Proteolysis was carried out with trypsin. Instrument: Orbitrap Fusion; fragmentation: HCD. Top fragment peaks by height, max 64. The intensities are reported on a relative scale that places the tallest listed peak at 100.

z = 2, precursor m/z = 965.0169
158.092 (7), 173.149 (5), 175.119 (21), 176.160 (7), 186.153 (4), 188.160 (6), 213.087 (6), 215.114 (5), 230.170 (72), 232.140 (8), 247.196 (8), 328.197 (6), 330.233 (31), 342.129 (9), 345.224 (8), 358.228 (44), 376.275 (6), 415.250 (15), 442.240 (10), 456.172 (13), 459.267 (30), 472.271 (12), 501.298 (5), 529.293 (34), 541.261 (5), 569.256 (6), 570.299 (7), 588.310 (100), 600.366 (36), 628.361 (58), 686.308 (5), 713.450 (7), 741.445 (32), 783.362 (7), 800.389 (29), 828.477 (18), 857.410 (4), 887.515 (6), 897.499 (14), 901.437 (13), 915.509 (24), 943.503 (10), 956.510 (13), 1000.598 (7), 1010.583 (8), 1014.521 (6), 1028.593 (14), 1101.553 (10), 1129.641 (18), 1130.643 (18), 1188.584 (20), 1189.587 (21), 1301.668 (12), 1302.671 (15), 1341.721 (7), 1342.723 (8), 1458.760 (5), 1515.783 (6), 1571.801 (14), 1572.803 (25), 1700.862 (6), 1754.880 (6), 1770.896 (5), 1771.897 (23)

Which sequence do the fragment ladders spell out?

A neutral mass of 1928.019 Da follows from the precursor at m/z 965.0169 with charge 2+.

In the y series, reading runs from the C-terminus and begins at water plus a proton (19.018):
y1 175.119: +156.101 = R
y2 232.140: +57.021 = G
y3 345.224: +113.084 = L/I
y4 459.267: +114.043 = N
y5 588.310: +129.043 = E
y7 800.389: +212.079 = a gap that may be D + P (this step gives no order)
y8 901.437: +101.048 = T
y9 1014.521: +113.084 = L/I
y10 1101.553: +87.032 = S
y11 1188.584: +87.031 = S
y12 1301.668: +113.084 = L/I
y 1571.801: +270.133 = a gap that may be N + R (this step gives no order)
Step from the final y ion to the whole peptide (MH+): 357.23 = Q with the terminal +229.16

Starting from a proton (1.007), the b series reads from the N-terminus:
b1 358.228: +357.221 = Q with the terminal +229.16
b2 415.250: +57.022 = G
b3 472.271: +57.021 = G
b4 529.293: +57.022 = G
b5 628.361: +99.068 = V
b6 741.445: +113.084 = L/I
b7 828.477: +87.032 = S
b8 915.509: +87.032 = S
b9 1028.593: +113.084 = L/I
b10 1129.641: +101.048 = T
b12 1341.721: +212.080 = a gap that may be D + P (this step gives no order)

From these steps alone: (tmt)-QGGGVLSSLT<212.080>ENLGR. Any L could be I.

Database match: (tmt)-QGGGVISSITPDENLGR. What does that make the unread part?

PD weighs 212.080, for the gap of 212.080.
The peptide's calculated mass is 1928.017 Da.

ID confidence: 99%
Peak labels:
- y1-NH3, 158.092
- y1, 175.119
- int PD, 213.087
- y2-NH3, 215.114
- whole tag, 230.170
- y2, 232.140
- y3-NH3, 328.197
- a1, 330.233
- int PDE, 342.129
- y3, 345.224
- b1, 358.228
- b2, 415.250
- y4-NH3, 442.240
- int PDEN, 456.172
- y4, 459.267
- b3, 472.271
- a4, 501.298
- b4, 529.293
- int PDENL, 569.256
- y5-H2O, 570.299
- y5, 588.310
- a5, 600.366
- b5, 628.361
- y6-NH3, 686.308
- a6, 713.450
- b6, 741.445
- y7-NH3, 783.362
- y7, 800.389
- b7, 828.477
- a8, 887.515
- b8-H2O, 897.499
- y8, 901.437
- b8, 915.509
- parent-NH3++, 956.510
- a9, 1000.598
- b9-H2O, 1010.583
- y9, 1014.521
- b9, 1028.593
- y10, 1101.553
- b10, 1129.641
- b10 13C, 1130.643
- y11, 1188.584
- y11 13C, 1189.587
- y12, 1301.668
- y12 13C, 1302.671
- b12, 1341.721
- b12 13C, 1342.723
- y16, 1571.801
- y16 13C, 1572.803